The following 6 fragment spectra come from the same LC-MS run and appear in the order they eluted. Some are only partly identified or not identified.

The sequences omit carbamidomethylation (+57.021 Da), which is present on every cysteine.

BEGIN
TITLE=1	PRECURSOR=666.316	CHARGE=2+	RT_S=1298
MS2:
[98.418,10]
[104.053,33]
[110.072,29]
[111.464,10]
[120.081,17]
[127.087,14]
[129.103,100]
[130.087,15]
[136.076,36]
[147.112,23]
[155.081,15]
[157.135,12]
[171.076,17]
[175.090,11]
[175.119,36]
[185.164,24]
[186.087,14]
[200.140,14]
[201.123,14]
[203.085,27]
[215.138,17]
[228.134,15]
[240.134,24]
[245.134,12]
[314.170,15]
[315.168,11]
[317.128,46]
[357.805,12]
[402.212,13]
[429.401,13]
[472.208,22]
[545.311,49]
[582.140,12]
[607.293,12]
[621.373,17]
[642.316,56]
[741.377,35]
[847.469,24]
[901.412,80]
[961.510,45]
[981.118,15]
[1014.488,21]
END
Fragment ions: 175.12 -> y1; 472.21 -> y3; 642.32 -> y5; 741.38 -> y6; 901.41 -> y7; 1014.49 -> y8; 203.09 -> b2; 317.13 -> b3; 175.09 -> a2; 104.05 -> M immonium; 110.07 -> H immonium
Interpretation: MANLCVAVCHR isolated at M+1, 0.99
Calculated monoisotopic mass: 1329.6104 Da
Cleavages seen: 7 of 10
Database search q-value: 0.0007

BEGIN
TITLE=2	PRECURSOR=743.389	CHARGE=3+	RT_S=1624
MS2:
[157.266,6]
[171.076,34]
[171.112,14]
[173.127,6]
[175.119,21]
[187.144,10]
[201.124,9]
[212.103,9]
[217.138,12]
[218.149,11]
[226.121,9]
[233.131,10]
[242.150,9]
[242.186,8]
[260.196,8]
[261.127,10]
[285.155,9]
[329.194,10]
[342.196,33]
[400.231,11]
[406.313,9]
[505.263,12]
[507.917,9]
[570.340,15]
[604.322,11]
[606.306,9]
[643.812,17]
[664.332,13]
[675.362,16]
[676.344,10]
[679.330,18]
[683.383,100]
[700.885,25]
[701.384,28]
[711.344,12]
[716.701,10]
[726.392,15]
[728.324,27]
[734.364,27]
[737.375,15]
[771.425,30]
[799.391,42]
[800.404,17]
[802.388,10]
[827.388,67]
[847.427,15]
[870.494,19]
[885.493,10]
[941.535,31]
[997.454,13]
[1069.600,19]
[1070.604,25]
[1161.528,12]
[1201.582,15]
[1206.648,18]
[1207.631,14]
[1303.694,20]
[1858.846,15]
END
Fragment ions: 175.12 -> y1; 771.43 -> y6; 870.49 -> y7; 941.54 -> y8; 1069.60 -> y9; 1206.65 -> y10; 1303.69 -> y11; 700.89 -> y12^2; 728.32 -> b6; 827.39 -> b7; 643.81 -> b11^2; 679.33 -> b12^2; 799.39 -> a7; 737.38 -> precursor-NH3^3; 701.38 -> y12^2 iso1; 1070.60 -> y9 iso1
Interpretation: RYGGMYVPPHQAVIHQFAR isolated at M+1, 0.99
Calculated monoisotopic mass: 2226.1269 Da
Cleavages seen: 9 of 18
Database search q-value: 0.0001

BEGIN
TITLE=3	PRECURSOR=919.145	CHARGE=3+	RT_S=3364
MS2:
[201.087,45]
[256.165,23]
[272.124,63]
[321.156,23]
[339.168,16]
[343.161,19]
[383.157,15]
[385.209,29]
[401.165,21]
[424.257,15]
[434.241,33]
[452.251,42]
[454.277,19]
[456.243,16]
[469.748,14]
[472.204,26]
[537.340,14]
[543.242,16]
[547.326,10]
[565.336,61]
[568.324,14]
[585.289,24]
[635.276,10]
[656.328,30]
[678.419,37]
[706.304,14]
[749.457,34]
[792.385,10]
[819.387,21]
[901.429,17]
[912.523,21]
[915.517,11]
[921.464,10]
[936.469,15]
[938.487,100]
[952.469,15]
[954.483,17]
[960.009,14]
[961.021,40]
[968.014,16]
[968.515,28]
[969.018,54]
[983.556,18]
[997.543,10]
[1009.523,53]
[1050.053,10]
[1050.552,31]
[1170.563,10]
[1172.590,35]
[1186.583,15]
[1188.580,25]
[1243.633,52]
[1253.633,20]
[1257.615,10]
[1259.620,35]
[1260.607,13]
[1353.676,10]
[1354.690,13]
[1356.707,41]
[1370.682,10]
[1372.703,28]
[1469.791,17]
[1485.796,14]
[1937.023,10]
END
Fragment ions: 454.28 -> y4; 568.32 -> y5; 938.49 -> y8; 469.75 -> y8^2; 1009.52 -> y9; 1172.59 -> y10; 1243.63 -> y11; 1356.71 -> y12; 1469.79 -> y13; 1937.02 -> y18; 969.02 -> y18^2; 1050.55 -> y19^2; 256.17 -> b3; 385.21 -> b4; 456.24 -> b5; 585.29 -> b6; 656.33 -> b7; 819.39 -> b8; 921.46 -> y8-NH3; 960.01 -> y18-H2O^2; 272.12 -> AEA internal; 401.17 -> AEAE internal
Interpretation: AIAEAEAYP[Oxidation]GPSLIIAYAPCINHGIK, 0.65

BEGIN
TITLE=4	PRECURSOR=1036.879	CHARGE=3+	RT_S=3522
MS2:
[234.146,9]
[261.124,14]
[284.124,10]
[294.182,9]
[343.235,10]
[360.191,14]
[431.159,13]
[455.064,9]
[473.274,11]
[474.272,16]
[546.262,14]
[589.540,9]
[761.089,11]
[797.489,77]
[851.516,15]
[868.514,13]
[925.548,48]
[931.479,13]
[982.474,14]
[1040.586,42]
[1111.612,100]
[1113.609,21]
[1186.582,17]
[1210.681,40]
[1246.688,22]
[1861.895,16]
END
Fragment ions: 474.27 -> y4; 294.18 -> y5^2; 797.49 -> y7; 925.55 -> y9; 1040.59 -> y10; 1111.61 -> y11; 1210.68 -> y12; 343.24 -> b3; 1246.69 -> b11; 261.12 -> PY internal; 360.19 -> PYV internal; 431.16 -> PSMD internal; 473.27 -> IPYV internal
Interpretation: TKIPYVIVCTAPSMDGYVADGAPLILEGR isolated at M+2, 0.90
Calculated monoisotopic mass: 3105.5879 Da
Cleavages seen: 9 of 28
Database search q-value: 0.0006

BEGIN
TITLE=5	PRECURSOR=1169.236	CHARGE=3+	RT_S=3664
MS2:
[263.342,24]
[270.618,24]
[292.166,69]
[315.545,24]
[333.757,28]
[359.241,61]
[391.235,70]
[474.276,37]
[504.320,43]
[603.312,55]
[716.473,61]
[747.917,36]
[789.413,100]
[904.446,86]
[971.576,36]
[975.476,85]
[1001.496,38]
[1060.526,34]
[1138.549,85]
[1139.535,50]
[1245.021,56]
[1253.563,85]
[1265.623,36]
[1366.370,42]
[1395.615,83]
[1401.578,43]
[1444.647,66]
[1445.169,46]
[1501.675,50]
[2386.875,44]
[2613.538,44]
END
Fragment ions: 359.24 -> y3; 603.31 -> y5; 789.41 -> y7; 904.45 -> y8; 975.48 -> y9; 1138.55 -> y10; 1253.56 -> y11; 292.17 -> b2; 391.24 -> b3; 504.32 -> b4; 716.47 -> b6
Interpretation: YKVILVTQAPKDMVEEM[Oxidation]QMDYADSVEDAIR isolated at M+2, 0.40; YKVILVTQAPKDMVEEMQM[Oxidation]DYADSVEDAIR isolated at M+2, 0.20; YKVILVTQAPKDM[Oxidation]VEEMQMDYADSVEDAIR isolated at M+2, 0.20; YKVILVTQAPKDM[Oxidation]VEEMQ[Deamidated]MDYADSVEDAIR isolated at M+1, 0.05

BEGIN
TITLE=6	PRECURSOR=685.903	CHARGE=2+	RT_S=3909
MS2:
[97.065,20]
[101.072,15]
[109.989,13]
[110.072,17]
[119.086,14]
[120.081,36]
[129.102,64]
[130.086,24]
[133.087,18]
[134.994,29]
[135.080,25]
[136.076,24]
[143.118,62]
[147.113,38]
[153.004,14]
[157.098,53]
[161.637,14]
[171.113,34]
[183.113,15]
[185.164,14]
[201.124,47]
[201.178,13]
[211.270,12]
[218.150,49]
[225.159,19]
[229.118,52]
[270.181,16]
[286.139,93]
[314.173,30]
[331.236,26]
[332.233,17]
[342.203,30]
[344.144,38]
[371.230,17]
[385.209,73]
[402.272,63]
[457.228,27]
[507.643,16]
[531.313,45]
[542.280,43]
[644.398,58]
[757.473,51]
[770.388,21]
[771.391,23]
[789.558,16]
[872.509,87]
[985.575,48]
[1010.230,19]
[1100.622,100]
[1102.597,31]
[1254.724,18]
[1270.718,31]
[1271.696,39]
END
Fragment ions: 147.11 -> y1; 218.15 -> y2; 331.24 -> y3; 402.27 -> y4; 531.31 -> y5; 644.40 -> y6; 872.51 -> y8; 1100.62 -> y10; 1270.72 -> y12; 157.10 -> b2; 270.18 -> b3; 385.21 -> b4; 130.09 -> y1-NH3; 201.12 -> y2-NH3; 129.10 -> a2; 143.12 -> GI-CO internal; 171.11 -> GI internal; 229.12 -> ID internal; 286.14 -> GID internal; 314.17 -> LEA internal; 342.20 -> IDL internal; 344.14 -> DLD internal; 457.23 -> IDLD internal
Interpretation: VGIDLDLLEAIAK isolated at M+1, 0.99
Calculated monoisotopic mass: 1368.7864 Da
Cleavages seen: 11 of 12
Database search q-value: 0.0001

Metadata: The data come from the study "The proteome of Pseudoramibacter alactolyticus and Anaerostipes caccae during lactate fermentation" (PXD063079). Organisms in this study: Anaerostipes caccae and Pseudoramibacter alactolyticus. The sample: material: cells; time: mid-exponential phase. The peptides come from proteins digested with trypsin. The measurements used Q Exactive as the mass spectrometer and HCD for fragmentation.